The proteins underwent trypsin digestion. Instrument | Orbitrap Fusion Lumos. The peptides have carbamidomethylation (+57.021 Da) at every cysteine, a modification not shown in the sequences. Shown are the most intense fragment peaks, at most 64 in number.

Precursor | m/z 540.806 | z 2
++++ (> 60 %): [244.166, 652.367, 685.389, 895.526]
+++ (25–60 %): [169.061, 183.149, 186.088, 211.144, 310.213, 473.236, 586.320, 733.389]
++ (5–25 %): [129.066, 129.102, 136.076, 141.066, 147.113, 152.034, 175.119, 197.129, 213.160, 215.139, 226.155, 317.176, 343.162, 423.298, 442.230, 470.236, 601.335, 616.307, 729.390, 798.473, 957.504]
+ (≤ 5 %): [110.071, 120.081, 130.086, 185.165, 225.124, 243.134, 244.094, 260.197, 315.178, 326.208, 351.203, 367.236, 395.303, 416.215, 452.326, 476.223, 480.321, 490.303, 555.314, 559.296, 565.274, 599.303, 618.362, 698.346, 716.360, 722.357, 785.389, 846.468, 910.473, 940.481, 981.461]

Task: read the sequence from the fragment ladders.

The precursor at m/z 540.806, charge 2+, has a neutral mass of 1079.597 Da.

Here is the y series, read from the C-terminus and starting from water plus a proton (19.018):
y1 147.113: +128.095 = K
y2 244.166: +97.053 = P
y4 416.215: +172.049 = perhaps D + G (order unknown)
y5 473.236: +57.021 = G
y6 586.320: +113.084 = L/I
y7 685.389: +99.069 = V
y8 798.473: +113.084 = L/I
y9 895.526: +97.053 = P
Last y ion to whole peptide (MH+): 185.08 = perhaps A + N, or G + Q (order unknown)

From these steps alone: <gap 185.08>PLVLG<gap 172.049>PK. I and L are not distinguished.

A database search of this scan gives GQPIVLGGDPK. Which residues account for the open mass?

GQ accounts for the 185.08 gap (calc. 185.080).
GD accounts for the 172.049 gap (calc. 172.048).
Peptide mass: 1079.598 Da (calculated).

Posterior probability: 0.99
Fragment ions:
| m/z | ion |
|---|---|
| 129.102 | y_1-H2O |
| 130.086 | y_1-NH3 |
| 147.113 | y_1 |
| 169.061 | b_2-NH3 |
| 183.149 | int(PI-CO) |
| 185.165 | int(IV-CO) |
| 186.088 | b_2 |
| 211.144 | int(PI) |
| 213.160 | int(IV) |
| 226.155 | y_2-H2O |
| 244.166 | y_2 |
| 310.213 | int(PIV) |
| 343.162 | int(LGGD) |
| 416.215 | y_4 |
| 423.298 | int(PIVL) |
| 473.236 | y_5 |
| 480.321 | int(PIVLG) |
| 586.320 | y_6 |
| 685.389 | y_7 |
| 798.473 | y_8 |
| 895.526 | y_9 |